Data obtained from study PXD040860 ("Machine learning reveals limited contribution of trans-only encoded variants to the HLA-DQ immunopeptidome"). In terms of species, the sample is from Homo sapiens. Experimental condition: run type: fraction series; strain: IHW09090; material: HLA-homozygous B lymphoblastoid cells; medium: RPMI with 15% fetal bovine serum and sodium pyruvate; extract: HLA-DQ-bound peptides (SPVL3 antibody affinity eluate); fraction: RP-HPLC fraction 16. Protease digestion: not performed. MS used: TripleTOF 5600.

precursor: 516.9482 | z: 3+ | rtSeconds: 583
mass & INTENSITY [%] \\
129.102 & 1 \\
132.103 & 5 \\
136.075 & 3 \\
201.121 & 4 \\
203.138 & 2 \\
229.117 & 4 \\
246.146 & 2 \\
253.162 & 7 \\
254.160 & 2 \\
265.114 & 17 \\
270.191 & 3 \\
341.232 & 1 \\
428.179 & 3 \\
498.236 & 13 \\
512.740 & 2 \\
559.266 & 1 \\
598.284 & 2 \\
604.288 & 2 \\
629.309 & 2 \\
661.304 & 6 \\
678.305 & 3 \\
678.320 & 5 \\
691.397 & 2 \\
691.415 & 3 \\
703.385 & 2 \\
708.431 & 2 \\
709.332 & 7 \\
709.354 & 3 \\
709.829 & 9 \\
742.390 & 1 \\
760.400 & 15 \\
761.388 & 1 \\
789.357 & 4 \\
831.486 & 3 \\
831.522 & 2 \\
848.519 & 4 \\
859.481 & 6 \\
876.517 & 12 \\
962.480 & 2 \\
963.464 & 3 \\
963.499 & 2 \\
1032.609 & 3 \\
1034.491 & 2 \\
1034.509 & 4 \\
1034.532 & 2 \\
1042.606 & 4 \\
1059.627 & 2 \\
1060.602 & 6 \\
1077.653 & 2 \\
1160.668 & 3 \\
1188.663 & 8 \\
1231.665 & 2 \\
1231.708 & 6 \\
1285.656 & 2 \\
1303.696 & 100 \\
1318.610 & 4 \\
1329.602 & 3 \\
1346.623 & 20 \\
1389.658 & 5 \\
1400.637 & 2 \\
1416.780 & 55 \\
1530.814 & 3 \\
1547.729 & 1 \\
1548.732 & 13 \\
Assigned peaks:
y2+ +LN 246.146
b2+ +LR 270.191
b3+ +A 341.232
b7+ 708.431
b9+ +PA 876.517
b11+ +PS 1060.602
b12+ +Q 1188.663
b13+ +D 1303.696
b14+ +L 1416.780
y2-NH3+ 229.117
b2-NH3+ 253.162
b7-NH3+ 691.397
b9-NH3+ 859.481
b11-H2O+ 1042.606
a11+ 1032.609
a12+ 1160.668
internal-RP 254.160
internal-PSQD 428.179
First choice: LRAPGGRPAPSQDLN [99%]
Modifications: none | Formula: C65H109N23O21 | Calculated mass: 1547.8168 Da | Bonds covered: 8 of 14 | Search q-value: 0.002 | From protein: Solute carrier family 38 member 10 (SLC38A10, Q9HBR0) | Residues: 785-799 | Taxon: Homo sapiens | Observed mass: 1547.823 Da